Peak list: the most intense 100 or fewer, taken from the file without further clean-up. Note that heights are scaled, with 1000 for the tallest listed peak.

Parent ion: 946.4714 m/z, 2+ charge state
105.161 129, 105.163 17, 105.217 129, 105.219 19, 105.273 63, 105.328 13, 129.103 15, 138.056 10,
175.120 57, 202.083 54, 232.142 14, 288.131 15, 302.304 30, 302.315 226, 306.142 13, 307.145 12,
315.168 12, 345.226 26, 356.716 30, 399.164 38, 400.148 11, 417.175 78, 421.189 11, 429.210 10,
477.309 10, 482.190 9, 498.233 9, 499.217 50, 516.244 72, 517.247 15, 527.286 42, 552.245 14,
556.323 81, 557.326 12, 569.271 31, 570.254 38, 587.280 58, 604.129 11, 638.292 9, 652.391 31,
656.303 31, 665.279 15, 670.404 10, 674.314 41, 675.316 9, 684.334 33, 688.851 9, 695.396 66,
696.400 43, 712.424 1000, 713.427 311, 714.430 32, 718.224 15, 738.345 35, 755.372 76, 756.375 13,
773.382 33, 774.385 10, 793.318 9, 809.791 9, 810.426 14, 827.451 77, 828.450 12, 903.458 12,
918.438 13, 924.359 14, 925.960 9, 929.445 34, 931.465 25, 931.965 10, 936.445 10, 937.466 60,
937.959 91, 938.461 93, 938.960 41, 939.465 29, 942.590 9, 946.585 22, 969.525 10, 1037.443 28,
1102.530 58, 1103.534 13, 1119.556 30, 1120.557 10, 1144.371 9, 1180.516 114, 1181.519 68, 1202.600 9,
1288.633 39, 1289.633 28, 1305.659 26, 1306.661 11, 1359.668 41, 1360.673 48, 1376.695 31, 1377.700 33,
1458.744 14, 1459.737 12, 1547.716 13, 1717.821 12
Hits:
1. SNSQVASVYEDPNRLGR | 99%
PTMs: none; Molecular formula: C78H126N26O29; Mass error: +5.2 ppm; Share of listed intensity explained: 72%; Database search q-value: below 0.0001; Taxon: Bos taurus
Fragment matches: 175.12 is y1 | 232.14 is y2 | 345.23 is y3 | 712.42 is y6 | 827.45 is y7 | 1119.56 is y9 | 1305.66 is y11 | 1376.70 is y12 | 688.85 is y12(2+) | 202.08 is b2 | 417.18 is b4 | 516.24 is b5 | 587.28 is b6 | 674.31 is b7 | 773.38 is b8 | 936.45 is b9 | 1180.52 is b11 | 1547.72 is b14 | 1717.82 is b16 | 695.40 is y6-NH3 | 810.43 is y7-NH3 | 1102.53 is y9-NH3 | 1288.63 is y11-NH3 | 1359.67 is y12-NH3 | 1458.74 is y13-NH3 | 399.16 is b4-H2O | 400.15 is b4-NH3 | 498.23 is b5-H2O | 499.22 is b5-NH3 | 569.27 is b6-H2O | 570.25 is b6-NH3 | 656.30 is b7-H2O | 755.37 is b8-H2O | 918.44 is b9-H2O | 937.47 is prec-H2O(2+) | 937.96 is prec-NH3(2+) | 315.17 is int SQV | 429.21 is int NSQV | 517.25 is b5+i | 675.32 is b7+i | 696.40 is y6-NH3+i | 713.43 is y6+i | 714.43 is y6+2i | 756.38 is b8-H2O+i | 774.39 is b8+i | 828.45 is y7+i | 938.46 is prec-NH3(2+)+i | 938.96 is prec-NH3(2+)+2i | 939.47 is prec-NH3(2+)+3i | 1103.53 is y9-NH3+i | 1120.56 is y9+i | 1181.52 is b11+i | 1289.63 is y11-NH3+i | 1306.66 is y11+i | 1360.67 is y12-NH3+i | 1377.70 is y12+i | 1459.74 is y13-NH3+i

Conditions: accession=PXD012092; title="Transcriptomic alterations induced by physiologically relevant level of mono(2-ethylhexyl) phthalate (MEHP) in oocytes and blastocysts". The specimen is from Bos taurus. The sample: material: in vitro matured oocytes (pool of 200). The digest was prepared with trypsin. What were the spectra measured on? Q Exactive.